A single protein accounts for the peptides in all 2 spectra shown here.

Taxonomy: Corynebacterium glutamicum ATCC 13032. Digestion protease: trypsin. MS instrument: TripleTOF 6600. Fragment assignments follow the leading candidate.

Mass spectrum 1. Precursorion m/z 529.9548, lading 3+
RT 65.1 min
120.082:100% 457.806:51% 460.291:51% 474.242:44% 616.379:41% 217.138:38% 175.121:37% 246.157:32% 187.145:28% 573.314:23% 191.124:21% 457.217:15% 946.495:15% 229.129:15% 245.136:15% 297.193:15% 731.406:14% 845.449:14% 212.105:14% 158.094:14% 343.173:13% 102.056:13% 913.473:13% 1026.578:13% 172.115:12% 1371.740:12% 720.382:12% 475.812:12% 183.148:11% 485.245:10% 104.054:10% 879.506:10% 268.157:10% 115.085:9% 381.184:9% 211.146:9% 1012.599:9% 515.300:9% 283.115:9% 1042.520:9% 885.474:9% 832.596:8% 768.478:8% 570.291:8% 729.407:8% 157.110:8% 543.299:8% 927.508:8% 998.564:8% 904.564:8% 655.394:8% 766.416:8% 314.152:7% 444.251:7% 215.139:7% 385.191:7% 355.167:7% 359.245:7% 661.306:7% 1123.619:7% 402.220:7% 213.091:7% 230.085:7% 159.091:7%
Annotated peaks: 175.121 y1; 246.157 y2; 359.245 y3; 460.291 y4; 616.379 y6; 731.406 y7; 845.449 y8; 946.495 y9; 543.299 b6; 157.110 y1-H2O; 158.094 y1-NH3; 229.129 y2-NH3; 515.300 a6; 212.105 int(GGP); 120.082 Imm-F
Ranked matches:
  AFGGPLVTNDGVTIAR [very high, 99%]
Probable co-eluting peptide: MLISQRPTITEEFVNNAR (4+, m/z 530.53): 474.242 y4; 573.314 y5; 720.382 y6; 729.407 b6; 927.508 b8

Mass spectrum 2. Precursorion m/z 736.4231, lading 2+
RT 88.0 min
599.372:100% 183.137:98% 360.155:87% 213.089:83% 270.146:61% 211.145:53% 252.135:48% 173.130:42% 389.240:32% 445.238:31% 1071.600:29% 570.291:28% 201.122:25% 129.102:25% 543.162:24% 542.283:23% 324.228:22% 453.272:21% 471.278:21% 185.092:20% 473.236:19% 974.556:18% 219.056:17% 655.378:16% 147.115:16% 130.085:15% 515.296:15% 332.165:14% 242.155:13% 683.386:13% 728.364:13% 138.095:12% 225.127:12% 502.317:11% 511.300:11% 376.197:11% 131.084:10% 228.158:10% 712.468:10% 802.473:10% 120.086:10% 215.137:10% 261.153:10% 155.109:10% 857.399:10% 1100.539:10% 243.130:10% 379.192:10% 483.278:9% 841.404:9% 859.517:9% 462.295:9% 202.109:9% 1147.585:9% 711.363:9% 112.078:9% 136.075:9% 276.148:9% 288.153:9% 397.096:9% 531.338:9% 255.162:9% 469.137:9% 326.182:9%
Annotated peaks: 147.115 y1; 276.148 y2; 389.240 y3; 502.317 y4; 599.372 y5; 712.468 y6; 859.517 y7; 974.556 y8; 1071.600 y9; 201.122 b2; 288.153 b3; 129.102 y1-H2O; 130.085 y1-NH3; 270.146 b3-H2O; 173.130 a2; 324.228 int(LPL); 360.155 int(PDF); 473.236 int(LPDF); 570.291 int(PDFLP)
Ranked matches:
  ISSLPDFLPLLEK [very high, 99%]

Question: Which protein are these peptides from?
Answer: Chaperonin GroEL 1 (groEL1, Q8NSS0).

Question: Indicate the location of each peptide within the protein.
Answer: AFGGPLVTNDGVTIAR (42-57), ISSLPDFLPLLEK (225-237).

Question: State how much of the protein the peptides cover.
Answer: Coverage 5% (29/538 residues).